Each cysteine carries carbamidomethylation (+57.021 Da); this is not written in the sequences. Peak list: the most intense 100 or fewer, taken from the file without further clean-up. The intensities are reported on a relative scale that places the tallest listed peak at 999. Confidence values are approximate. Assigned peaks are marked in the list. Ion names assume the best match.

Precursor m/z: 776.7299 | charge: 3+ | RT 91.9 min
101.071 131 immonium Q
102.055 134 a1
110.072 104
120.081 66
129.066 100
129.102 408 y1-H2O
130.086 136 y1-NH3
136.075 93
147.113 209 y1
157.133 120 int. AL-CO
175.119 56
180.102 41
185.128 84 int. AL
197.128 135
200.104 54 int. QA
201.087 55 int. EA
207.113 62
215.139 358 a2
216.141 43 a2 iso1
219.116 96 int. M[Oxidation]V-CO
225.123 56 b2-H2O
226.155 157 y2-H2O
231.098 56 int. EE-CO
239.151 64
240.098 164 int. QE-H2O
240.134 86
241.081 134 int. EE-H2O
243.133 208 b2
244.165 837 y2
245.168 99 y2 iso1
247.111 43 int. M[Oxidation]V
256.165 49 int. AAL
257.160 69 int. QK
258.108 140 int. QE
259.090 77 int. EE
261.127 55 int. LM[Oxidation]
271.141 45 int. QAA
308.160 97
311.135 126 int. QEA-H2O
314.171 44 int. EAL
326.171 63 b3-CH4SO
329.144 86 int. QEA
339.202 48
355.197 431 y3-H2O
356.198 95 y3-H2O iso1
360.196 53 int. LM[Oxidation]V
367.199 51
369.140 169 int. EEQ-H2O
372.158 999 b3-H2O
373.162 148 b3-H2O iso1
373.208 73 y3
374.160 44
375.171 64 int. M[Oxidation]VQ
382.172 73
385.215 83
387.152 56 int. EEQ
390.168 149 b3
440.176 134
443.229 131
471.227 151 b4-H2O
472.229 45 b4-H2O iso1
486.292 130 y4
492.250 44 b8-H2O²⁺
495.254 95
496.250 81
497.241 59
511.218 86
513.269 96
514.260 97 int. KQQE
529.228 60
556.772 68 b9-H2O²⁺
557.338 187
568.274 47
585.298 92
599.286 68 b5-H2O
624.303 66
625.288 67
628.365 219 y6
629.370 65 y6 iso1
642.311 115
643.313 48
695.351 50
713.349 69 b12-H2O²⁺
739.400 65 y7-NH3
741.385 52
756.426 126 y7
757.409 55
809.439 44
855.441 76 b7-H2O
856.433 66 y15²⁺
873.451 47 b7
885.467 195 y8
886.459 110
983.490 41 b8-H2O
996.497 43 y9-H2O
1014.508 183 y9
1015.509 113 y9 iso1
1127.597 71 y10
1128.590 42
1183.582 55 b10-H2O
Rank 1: ELM[Oxidation]VQKQQEALEEQAALEPK, 0.99
Precursor mass error: -0.0 ppm; Bonds covered: 13 of 19; Source protein: CDK5 regulatory subunit-associated protein 3 (CDK5RAP3, Q96JB5); Protein positions: 452-471; Measured neutral mass: 2327.168 Da; Residues whose order the peaks leave open: E1-L2, V4-Q5, K6-Q7, Q8-A10

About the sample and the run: Sample source (organism): Homo sapiens. Sample details: material: fibroblast cells; treatment: interleukin 1-beta; extract: nuclear protein fraction; method: data-dependent LC-MS/MS, Q Exactive, label-free. The digesting enzyme was trypsin. Fragmented using HCD.